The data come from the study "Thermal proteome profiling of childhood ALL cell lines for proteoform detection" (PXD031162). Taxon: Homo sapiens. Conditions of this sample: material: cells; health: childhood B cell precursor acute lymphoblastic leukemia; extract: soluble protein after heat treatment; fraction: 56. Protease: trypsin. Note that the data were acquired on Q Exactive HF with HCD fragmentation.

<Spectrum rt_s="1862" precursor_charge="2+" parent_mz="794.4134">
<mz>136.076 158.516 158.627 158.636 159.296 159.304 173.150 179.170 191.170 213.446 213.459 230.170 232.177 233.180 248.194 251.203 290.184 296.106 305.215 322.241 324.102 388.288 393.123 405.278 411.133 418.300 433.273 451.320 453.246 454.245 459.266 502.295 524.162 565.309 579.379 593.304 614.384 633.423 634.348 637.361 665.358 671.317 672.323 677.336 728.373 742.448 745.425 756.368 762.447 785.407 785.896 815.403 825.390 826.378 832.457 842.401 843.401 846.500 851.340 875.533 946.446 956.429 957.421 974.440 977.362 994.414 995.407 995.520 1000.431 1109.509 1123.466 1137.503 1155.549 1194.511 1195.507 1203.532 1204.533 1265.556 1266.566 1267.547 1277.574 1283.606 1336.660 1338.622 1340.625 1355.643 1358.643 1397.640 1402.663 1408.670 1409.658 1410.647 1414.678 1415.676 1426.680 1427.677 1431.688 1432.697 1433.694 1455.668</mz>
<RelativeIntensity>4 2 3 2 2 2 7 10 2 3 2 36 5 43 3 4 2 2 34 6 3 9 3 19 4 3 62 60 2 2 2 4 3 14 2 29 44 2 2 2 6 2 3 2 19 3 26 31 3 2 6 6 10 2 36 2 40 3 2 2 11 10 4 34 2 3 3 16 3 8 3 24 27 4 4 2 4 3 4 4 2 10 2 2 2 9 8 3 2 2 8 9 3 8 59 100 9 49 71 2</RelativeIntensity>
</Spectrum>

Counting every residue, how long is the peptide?
Length: 7 residues.

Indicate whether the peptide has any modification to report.
Yes. Reportable: a TMTpro tag on the N-terminus, carbamidomethylation on C2 and a TMTpro tag on K7.

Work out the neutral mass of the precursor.
In daltons, 1586.812, from (m/z − 1.00728) × 2.

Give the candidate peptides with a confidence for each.
(+304.21)-QC(+57.02)YSMYK(+304.21)
Conf.: 0.99
Other contenders: nothing close

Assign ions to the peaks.
136.076 [immonium Y]; 296.106 [int C(+57.02)Y-CO]; 305.215 [intact tag]; 324.102 [int C(+57.02)Y]; 393.123 [int C(+57.02)YS-H2O]; 405.278 [a1]; 411.133 [int C(+57.02)YS]; 433.273 [b1]; 451.320 [y1]; 565.309 [a2]; 593.304 [b2]; 614.384 [y2]; 728.373 [a3]; 745.425 [y3]; 756.368 [b3]; 785.407 [precursor-H2O++]; 785.896 [precursor-NH3++]; 815.403 [a4]; 825.390 [b4-H2O]; 826.378 [b4-NH3]; 832.457 [y4]; 843.401 [b4]; 946.446 [a5]; 956.429 [b5-H2O]; 957.421 [b5-NH3]; 974.440 [b5]; 995.520 [y5]; 1109.509 [a6]; 1137.503 [b6]; 1155.549 [y6]

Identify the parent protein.
Vacuolar fusion protein CCZ1 homolog (CCZ1, P86791), residues 140 to 146.

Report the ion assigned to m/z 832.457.
The peak at m/z 832.457 is y4: the last 4 residues (SMYK), charge 1+.

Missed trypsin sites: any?
No missed sites.

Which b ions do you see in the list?
b1, b2, b3, b4, b5 and b6.